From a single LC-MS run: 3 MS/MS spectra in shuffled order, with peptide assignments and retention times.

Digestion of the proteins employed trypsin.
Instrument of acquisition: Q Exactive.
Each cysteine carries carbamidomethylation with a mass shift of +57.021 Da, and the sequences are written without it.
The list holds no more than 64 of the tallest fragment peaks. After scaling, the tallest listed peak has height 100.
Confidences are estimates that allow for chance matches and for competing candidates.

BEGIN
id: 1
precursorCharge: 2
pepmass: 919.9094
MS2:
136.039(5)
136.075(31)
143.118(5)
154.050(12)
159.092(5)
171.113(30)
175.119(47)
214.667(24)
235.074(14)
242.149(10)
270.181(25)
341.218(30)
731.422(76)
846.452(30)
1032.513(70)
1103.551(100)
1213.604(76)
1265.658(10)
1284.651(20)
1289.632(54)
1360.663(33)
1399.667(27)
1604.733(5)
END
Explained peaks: 175.119 -> y1 +R, 731.422 -> y6, 846.452 -> y7 +N(+0.98), 1032.513 -> y9 +GE, 1103.551 -> y10 +A, 1289.632 -> y11 +W, 1360.663 -> y12 +A, 1604.733 -> y14 +DE, 235.074 -> b2 +SM(+15.99), 143.118 -> int. GL-CO, 171.113 -> int. GL, 159.092 -> imm(W)
Best candidate: SM(+15.99)DEAWAGEN(+0.98)CGLLLR (prob. 99%)
RT (min): 72.2

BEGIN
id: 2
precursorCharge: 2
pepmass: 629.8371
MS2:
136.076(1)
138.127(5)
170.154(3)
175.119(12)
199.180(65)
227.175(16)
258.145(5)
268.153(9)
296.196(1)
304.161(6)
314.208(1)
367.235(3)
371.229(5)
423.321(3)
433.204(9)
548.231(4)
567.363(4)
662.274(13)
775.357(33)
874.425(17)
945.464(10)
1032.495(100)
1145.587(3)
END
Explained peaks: 175.119 -> y1 +R, 304.161 -> y2 +Q(+0.98), 433.204 -> y3 +E, 548.231 -> y4 +D, 662.274 -> y5 +N, 775.357 -> y6 +L, 874.425 -> y7 +V, 945.464 -> y8 +A, 1032.495 -> y9 +S, 1145.587 -> y10 +I, 227.175 -> b2 +II, 314.208 -> b3 +S, 296.196 -> b3-H2O, 367.235 -> b4-H2O, 199.180 -> a2, 258.145 -> int. SAV, 371.229 -> int. ISAV
Best candidate: IISAVLNDEQ(+0.98)R (prob. 99%)
RT (min): 53.4

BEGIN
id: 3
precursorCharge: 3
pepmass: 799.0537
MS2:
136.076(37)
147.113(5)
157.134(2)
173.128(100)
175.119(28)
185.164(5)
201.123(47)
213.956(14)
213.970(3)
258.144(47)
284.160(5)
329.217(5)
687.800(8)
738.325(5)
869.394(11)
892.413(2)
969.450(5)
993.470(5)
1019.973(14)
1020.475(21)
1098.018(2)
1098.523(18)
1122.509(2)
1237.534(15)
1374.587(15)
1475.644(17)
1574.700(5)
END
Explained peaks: 175.119 -> y1 +R, 892.413 -> y8, 993.470 -> y9 +T, 1122.509 -> y10 +Q(+0.98), 1237.534 -> y11 +D, 1374.587 -> y12 +H, 687.800 -> y12²⁺, 1475.644 -> y13 +T, 738.325 -> y13²⁺, 1574.700 -> y14 +V, 869.394 -> y15²⁺ +Y, 969.450 -> y17²⁺ +TV, 1019.973 -> y18²⁺ +T, 1098.018 -> y20²⁺ +GV, 201.123 -> b2 +SL, 258.144 -> b3 +G, 173.128 -> a2, 136.076 -> imm(Y), 1020.475 -> y18²⁺+i
Best candidate: SLGVTTVYVTHDQ(+0.98)TEALTMGDR (prob. 99%)
RT (min): 71.8